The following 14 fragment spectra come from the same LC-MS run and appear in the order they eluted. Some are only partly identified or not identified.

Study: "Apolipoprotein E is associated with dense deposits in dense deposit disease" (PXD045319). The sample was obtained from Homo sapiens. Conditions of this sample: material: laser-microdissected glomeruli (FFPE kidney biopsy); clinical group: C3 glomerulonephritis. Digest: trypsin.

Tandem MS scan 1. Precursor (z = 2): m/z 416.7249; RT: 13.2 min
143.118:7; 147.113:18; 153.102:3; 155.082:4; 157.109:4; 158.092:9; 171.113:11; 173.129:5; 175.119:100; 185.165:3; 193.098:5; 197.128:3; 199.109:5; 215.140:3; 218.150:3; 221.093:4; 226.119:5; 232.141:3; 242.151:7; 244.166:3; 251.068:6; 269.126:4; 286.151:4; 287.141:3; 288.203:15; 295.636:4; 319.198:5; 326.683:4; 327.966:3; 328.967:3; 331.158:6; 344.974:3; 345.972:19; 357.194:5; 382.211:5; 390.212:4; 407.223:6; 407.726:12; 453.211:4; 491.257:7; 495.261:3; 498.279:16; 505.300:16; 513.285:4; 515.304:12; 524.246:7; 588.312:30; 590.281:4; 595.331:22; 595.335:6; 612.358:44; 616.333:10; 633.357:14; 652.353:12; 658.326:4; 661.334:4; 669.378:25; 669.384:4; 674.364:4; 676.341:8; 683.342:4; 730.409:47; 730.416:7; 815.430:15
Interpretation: YGPPSRR, weak, 55%
Ion assignments: 155.08 = int(GP), 157.11 = y1-H2O, 158.09 = y1-NH3, 175.12 = y1, 193.10 = a2, 221.09 = b2, 326.68 = y6-NH3++, 498.28 = y4-NH3, 515.30 = y4, 595.33 = y5-NH3, 612.36 = y5, 652.35 = y6-NH3, 658.33 = b6, 669.38 = y6

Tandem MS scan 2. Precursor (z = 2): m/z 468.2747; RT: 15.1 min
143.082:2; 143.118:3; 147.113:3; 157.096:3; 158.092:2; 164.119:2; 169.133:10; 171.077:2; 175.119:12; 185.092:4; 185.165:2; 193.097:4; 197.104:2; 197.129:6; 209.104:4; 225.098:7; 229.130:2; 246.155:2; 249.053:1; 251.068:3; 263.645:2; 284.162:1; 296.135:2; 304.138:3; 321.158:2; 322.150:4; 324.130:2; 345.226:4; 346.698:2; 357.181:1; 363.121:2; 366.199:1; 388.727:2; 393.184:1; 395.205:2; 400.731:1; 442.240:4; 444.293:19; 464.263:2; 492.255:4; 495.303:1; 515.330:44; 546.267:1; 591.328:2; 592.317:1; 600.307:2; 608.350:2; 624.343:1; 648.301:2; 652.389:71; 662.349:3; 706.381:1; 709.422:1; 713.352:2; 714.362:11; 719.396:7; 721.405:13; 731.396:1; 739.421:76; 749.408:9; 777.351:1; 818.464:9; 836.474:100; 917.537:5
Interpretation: VPSHAVVAR, very strong, 99%
Ion assignments: 157.10 = int(PS-CO), 158.09 = y1-NH3, 169.13 = a2, 175.12 = y1, 185.09 = int(PS), 197.10 = int(SH-CO), 197.13 = b2, 209.10 = int(HA), 225.10 = int(SH), 229.13 = y2-NH3, 246.16 = y2, 284.16 = b3, 296.14 = int(SHA), 304.14 = int(PSH-H2O), 322.15 = int(PSH), 345.23 = y3, 395.21 = int(SHAV), 444.29 = y4, 464.26 = a5, 492.26 = b5, 515.33 = y5, 591.33 = b6, 652.39 = y6, 721.41 = y7-H2O, 739.42 = y7, 818.46 = y8-H2O, 836.47 = y8

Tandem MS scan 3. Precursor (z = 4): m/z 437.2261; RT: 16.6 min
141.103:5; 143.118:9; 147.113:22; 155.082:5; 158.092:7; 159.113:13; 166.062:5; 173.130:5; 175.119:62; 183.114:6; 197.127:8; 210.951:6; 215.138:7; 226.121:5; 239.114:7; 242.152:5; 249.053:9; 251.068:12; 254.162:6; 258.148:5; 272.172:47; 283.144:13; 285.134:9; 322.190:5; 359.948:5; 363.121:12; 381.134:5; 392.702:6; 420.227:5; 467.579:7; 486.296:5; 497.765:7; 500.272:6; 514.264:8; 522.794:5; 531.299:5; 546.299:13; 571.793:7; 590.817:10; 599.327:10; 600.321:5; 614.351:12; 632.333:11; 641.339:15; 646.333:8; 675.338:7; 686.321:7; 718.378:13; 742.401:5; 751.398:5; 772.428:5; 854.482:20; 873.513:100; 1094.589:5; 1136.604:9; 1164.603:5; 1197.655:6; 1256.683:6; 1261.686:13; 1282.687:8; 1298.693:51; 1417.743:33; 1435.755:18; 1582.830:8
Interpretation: YFHTSVSRPGRGEPR, strong, 90%
Ion assignments: 158.09 = y1-NH3, 175.12 = y1, 254.16 = y2-H2O, 272.17 = y2, 283.14 = a2, 497.77 = y9-NH3++, 590.82 = y11-NH3++, 599.33 = y11++, 641.34 = y12-NH3++, 718.38 = y13++, 1197.66 = y11, 1298.69 = y12, 1417.74 = y13-H2O, 1435.76 = y13, 1582.83 = y14

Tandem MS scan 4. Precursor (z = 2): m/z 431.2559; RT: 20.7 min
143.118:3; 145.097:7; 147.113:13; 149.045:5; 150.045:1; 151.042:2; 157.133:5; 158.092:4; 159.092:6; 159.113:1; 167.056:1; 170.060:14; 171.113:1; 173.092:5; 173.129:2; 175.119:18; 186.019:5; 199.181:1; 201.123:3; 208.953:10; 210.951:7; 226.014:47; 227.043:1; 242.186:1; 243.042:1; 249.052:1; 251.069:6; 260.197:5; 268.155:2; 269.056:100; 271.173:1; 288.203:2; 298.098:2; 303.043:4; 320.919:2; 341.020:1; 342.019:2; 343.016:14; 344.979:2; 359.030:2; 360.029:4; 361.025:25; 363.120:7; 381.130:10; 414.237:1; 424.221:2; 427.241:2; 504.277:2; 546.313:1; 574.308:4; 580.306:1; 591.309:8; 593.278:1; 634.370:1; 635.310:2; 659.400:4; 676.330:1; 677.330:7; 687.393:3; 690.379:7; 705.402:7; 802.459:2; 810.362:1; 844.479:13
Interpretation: RAAQFLR, strong, 90%
Ion assignments: 158.09 = y1-NH3, 175.12 = y1, 271.17 = y2-NH3, 288.20 = y2, 427.24 = b4, 546.31 = a5, 574.31 = b5, 634.37 = y5, 659.40 = a6, 687.39 = b6, 705.40 = y6

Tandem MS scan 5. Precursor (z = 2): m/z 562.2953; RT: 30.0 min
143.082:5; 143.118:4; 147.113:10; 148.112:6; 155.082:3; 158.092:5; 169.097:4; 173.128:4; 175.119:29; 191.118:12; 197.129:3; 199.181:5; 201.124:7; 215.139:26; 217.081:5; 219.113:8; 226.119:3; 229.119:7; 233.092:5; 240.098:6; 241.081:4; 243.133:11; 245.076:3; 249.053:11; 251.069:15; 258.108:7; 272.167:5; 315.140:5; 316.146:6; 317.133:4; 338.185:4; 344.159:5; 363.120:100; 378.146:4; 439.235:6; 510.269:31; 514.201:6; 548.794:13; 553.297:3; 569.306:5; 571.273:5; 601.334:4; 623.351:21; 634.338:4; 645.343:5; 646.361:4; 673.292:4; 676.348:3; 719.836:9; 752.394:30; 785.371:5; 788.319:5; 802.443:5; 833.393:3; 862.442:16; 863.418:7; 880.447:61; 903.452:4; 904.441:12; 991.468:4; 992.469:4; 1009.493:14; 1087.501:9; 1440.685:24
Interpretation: no peptide assigned
Some peaks fit a peptide that may have been co-isolated: LEQEIATYR (2+, m/z 561.79): 175.12 = y1, 243.13 = b2, 338.19 = y2, 510.27 = y4, 623.35 = y5, 752.39 = y6, 880.45 = y7, 1009.49 = y8

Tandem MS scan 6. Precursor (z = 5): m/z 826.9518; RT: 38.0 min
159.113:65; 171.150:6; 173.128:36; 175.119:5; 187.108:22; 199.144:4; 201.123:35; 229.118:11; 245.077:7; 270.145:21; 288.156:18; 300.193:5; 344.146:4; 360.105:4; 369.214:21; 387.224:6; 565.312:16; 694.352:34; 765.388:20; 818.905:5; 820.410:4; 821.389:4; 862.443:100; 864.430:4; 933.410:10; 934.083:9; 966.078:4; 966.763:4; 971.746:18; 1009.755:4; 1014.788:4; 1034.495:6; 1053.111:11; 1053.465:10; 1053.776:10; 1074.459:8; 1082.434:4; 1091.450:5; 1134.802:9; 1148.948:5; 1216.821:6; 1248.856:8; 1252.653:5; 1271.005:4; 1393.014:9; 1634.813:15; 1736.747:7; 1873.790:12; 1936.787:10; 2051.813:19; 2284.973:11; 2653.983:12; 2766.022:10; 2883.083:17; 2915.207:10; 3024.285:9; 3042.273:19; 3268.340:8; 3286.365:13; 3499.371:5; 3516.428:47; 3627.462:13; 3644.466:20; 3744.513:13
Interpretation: SVTVVEDDEDEDGDDLLHHHHGSHC(cam)SSSGDPAEYNLR, very strong, 99%
Ion assignments: 159.11 = a2, 171.15 = int(VV-CO), 173.13 = int(VT-CO), 175.12 = y1, 187.11 = b2, 199.14 = int(VV), 201.12 = int(VT), 229.12 = int(VE), 245.08 = int(ED), 270.15 = b3-H2O, 288.16 = b3, 300.19 = int(VTV), 344.15 = int(VED), 360.11 = int(EDD), 369.21 = b4-H2O, 387.22 = b4, 565.31 = y4, 694.35 = y5, 765.39 = y6, 862.44 = y7, 933.41 = y25+++, 971.75 = y26+++, 1034.50 = y9, 1053.11 = y28+++, 1074.46 = y19++, 1248.86 = y33+++, 1736.75 = y16, 1873.79 = y17, 2284.97 = y20, 3024.29 = y27-H2O, 3042.27 = y27, 3268.34 = y29-H2O, 3286.37 = y29, 3499.37 = y31-NH3, 3516.43 = y31, 3627.46 = y32-H2O, 3744.51 = y33

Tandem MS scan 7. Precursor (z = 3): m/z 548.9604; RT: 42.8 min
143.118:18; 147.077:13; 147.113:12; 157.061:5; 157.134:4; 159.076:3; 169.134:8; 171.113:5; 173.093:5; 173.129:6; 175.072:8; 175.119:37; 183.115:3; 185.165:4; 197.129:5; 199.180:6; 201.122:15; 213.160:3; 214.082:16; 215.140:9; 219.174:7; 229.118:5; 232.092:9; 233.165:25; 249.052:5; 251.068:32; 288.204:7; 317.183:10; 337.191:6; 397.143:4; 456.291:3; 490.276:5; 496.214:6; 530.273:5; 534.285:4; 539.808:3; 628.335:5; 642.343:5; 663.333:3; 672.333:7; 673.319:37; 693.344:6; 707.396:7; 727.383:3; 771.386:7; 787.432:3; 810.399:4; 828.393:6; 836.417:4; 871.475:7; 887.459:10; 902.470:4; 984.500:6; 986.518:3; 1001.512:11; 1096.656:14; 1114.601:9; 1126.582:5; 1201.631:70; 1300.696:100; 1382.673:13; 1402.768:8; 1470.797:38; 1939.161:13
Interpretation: SSGIVSLGVGDRNIDR, very strong, 99%
Ion assignments: 143.12 = int(GI-CO), 147.08 = a2, 157.06 = b2-H2O, 171.11 = int(GI), 173.13 = int(SL-CO), 175.07 = b2, 175.12 = y1, 183.12 = int(SL-H2O), 185.17 = int(IV-CO), 201.12 = int(SL), 213.16 = int(IV), 214.08 = b3-H2O, 229.12 = int(ID), 232.09 = b3, 337.19 = y5++, 642.34 = y12-NH3++, 707.40 = y13++, 727.38 = y14-NH3++, 771.39 = y6-NH3, 828.39 = y7-NH3, 984.50 = y9-NH3, 1001.51 = y9, 1114.60 = y10, 1201.63 = y11, 1300.70 = y12, 1470.80 = y14

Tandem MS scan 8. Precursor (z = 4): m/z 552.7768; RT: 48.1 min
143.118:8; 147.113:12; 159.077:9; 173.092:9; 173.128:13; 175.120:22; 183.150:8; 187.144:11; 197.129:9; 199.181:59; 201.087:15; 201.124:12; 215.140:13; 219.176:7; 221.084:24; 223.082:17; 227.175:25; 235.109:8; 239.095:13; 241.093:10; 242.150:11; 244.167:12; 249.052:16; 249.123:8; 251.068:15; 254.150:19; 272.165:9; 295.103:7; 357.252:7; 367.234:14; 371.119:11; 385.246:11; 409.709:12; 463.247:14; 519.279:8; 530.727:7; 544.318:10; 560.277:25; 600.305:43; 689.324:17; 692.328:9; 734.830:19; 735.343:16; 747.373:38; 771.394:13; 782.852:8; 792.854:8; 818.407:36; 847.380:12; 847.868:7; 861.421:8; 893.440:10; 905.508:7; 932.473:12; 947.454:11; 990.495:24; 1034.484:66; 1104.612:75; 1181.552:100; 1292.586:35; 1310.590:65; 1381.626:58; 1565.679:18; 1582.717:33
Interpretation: IIGTLQNSAEFSEAFHC(cam)RK, very strong, 99%
Ion assignments: 147.11 = y1, 159.08 = int(GT), 173.09 = int(AE-CO), 187.14 = int(TL-CO), 197.13 = int(TL-H2O), 199.18 = a2, 201.09 = int(AE), 215.14 = int(TL), 227.18 = b2, 235.11 = int(FS), 242.15 = int(LQ), 357.25 = a4, 367.23 = b4-H2O, 385.25 = b4, 409.71 = y6++, 463.25 = y3, 600.31 = y4, 734.83 = y12++, 747.37 = y5, 782.85 = y13-H2O++, 818.41 = y6, 847.38 = y14-NH3++, 947.45 = y7, 1034.48 = y8, 1181.55 = y9, 1292.59 = y10-H2O, 1310.59 = y10, 1381.63 = y11, 1565.68 = y13-NH3, 1582.72 = y13

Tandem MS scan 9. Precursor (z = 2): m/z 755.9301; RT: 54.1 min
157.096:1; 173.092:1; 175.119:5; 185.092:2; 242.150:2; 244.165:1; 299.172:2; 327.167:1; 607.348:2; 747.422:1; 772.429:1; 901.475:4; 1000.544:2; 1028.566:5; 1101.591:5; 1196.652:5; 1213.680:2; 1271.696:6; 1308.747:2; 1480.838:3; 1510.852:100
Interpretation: SPLPAPPRPFLYR, strong, 90%
Ion assignments: 157.10 = a2, 175.12 = y1, 185.09 = b2, 607.35 = y10++, 747.42 = precursor-NH3++, 1028.57 = y8-NH3, 1196.65 = y10-NH3, 1213.68 = y10, 1510.85 = precursor
Probably mixed in: IQGLTVEQAEAVVR (2+, m/z 756.92): 242.15 = b2, 299.17 = b3, 772.43 = y7, 901.48 = y8, 1000.54 = y9, 1101.59 = y10, 1271.70 = y12

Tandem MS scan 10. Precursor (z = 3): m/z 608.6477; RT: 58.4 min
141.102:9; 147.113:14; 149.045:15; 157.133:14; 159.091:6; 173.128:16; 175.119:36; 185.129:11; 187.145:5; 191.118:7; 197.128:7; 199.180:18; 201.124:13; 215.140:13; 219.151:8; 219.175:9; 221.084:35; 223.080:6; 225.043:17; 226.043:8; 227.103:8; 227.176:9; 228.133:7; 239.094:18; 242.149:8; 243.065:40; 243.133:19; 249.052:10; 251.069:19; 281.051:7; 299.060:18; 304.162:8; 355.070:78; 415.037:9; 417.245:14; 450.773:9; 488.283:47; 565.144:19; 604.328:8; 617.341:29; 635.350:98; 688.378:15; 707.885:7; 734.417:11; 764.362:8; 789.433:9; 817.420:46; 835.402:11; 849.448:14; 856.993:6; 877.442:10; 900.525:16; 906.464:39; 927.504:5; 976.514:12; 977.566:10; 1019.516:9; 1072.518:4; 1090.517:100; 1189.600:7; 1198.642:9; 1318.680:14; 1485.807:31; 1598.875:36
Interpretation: VFRVDAETGDVFAIER, very strong, 99%
Ion assignments: 157.13 = int(AI-CO), 175.12 = y1, 185.13 = int(AI), 215.14 = int(IE-CO), 219.15 = a2, 243.13 = int(IE), 304.16 = y2, 417.25 = y3, 488.28 = y4, 617.34 = b5, 635.35 = y5, 688.38 = b6, 734.42 = y6, 817.42 = b7, 849.45 = y7, 906.46 = y8, 1090.52 = b10

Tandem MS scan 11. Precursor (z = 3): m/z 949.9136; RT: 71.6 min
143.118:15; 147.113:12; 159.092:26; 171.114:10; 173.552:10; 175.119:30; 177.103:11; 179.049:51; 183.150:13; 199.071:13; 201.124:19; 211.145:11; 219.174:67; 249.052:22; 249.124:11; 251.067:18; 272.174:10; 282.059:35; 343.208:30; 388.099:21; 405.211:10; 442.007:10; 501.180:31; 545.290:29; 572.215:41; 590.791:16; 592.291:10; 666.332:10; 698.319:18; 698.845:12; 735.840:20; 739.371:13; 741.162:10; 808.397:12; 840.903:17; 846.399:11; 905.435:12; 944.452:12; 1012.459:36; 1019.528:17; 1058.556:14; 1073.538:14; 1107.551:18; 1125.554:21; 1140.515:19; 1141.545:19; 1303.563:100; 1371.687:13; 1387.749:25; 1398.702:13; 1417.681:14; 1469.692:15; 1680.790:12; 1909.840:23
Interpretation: no peptide assigned

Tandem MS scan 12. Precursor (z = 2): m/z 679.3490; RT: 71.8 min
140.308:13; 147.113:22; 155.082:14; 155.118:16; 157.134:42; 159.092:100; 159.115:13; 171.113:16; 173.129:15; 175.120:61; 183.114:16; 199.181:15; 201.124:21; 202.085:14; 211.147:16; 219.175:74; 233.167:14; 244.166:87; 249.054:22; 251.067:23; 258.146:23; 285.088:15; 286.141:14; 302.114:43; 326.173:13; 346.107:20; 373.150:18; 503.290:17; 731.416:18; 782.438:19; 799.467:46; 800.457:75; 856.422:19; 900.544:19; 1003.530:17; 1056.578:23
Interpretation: WDAWNALGSLPK, strong, 85%
Ion assignments: 147.11 = y1, 159.09 = imm. W, 244.17 = y2, 258.15 = int(LGS), 302.11 = b2, 373.15 = b3, 782.44 = y8-NH3, 799.47 = y8, 1056.58 = y10

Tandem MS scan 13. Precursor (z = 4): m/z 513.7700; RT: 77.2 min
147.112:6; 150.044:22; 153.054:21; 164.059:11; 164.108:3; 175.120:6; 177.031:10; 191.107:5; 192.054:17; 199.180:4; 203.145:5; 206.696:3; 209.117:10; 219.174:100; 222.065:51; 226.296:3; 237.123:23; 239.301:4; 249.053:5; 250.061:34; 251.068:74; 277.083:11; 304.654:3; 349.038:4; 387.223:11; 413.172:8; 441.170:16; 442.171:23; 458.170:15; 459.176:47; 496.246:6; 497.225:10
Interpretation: not identified

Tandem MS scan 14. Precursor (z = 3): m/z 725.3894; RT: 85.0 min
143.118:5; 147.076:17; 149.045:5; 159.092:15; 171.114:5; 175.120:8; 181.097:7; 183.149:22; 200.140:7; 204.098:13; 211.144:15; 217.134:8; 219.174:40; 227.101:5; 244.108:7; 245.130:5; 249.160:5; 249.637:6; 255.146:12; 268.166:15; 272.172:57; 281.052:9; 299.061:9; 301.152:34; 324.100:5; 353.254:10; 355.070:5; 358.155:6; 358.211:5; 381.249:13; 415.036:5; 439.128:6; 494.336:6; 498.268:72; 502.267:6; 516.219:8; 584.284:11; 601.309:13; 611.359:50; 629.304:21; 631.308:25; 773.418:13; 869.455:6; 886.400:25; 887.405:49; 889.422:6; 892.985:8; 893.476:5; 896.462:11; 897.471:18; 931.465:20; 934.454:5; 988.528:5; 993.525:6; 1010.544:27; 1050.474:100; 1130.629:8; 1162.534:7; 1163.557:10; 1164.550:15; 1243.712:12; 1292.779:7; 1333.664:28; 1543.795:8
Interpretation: LKAPFSELPFLPLYQEPGQ, strong, 90%
Ion assignments: 147.08 = y1, 204.10 = y2, 301.15 = y3, 773.42 = b7, 931.47 = y8, 1130.63 = b10, 1243.71 = b11
Probably mixed in: SAGWNIPIGLLYC(cam)DLPEPR (3+, m/z 724.37): 175.12 = y1, 272.17 = y2, 498.27 = y4, 516.22 = b5, 629.30 = b6, 896.46 = b9